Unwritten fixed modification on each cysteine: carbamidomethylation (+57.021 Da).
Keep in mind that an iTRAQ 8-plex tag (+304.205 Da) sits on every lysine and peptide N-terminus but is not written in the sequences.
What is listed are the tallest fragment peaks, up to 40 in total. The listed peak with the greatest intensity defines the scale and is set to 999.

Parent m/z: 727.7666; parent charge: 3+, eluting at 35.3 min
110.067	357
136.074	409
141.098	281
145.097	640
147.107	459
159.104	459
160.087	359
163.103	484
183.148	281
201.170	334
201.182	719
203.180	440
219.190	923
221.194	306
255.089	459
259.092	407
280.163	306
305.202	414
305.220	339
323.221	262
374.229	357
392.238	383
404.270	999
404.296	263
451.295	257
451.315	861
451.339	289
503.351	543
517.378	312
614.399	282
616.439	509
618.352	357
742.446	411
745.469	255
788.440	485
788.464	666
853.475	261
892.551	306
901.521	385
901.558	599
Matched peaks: imm Y at 136.074; b1 at 392.238; y1 at 451.315; b3 at 618.352; y3 at 742.446; b5 at 788.440; y4-NH3 at 853.475; b6 at 901.521
Top candidate: SPEIGIPLSIQQYK - high
Chemical formula: C86[13C]14H165N23[15N]2O28 | Calculated monoisotopic mass: 2180.2666 Da | Precursor error: +5.2 ppm | Cleavages seen: 6 of 13 | Protein: Protein VACUOLELESS1 (Ahy_B10g101447, A0A444WZQ0) | Location: 429-442 | Organism: Arachis hypogaea | Measured neutral mass: 2180.278 Da | Order not fixed by the main ion series: P2-E3, I4-G5, P7-Q11, Q12-Y13

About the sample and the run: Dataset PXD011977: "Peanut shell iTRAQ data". Sampled organism(s): Arachis hypogaea. Cleaved with trypsin. Acquisition instrument: TripleTOF 5600.